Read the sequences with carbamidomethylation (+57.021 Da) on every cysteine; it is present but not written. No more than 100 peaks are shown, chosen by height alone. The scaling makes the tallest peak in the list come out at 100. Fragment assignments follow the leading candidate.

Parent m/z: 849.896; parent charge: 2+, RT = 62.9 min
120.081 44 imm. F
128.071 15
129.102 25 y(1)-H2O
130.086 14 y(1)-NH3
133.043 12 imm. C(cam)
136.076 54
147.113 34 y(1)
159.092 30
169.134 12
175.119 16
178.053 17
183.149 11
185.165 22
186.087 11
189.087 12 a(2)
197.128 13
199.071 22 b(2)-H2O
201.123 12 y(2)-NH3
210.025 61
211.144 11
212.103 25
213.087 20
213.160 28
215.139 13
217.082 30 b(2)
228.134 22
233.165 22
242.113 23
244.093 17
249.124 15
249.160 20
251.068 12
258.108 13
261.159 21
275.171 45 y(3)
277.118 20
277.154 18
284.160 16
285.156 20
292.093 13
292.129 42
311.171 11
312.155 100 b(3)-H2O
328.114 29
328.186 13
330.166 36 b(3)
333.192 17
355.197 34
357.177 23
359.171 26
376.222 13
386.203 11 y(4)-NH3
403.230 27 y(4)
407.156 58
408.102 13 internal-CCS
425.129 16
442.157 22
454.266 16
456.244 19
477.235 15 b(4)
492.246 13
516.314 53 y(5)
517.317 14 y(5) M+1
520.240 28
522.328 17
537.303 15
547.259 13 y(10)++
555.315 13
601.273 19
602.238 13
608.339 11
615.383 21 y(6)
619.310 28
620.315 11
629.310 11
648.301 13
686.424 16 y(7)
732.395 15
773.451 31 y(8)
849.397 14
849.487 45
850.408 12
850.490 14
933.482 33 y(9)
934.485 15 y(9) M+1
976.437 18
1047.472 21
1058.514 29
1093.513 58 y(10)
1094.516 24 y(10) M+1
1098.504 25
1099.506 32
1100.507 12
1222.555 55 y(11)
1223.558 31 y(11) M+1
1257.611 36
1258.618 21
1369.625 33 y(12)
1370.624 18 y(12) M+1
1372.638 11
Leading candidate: DTLFECCSAVLQGAK
Reliability: confident
Modified residues: only the fixed ones
Calculated mass: 1697.7753 Da
Bonds covered: 12 of 14
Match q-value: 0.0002
Precursor neutral mass: 1697.777 Da

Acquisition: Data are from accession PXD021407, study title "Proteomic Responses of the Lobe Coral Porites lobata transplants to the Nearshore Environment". Biological source: Porites lobata. The sample: material: coral fragment; extract: host S9 post-mitochondrial protein fraction, tryptic digest. Cleavage enzyme: trypsin. Setup: Q Exactive, HCD.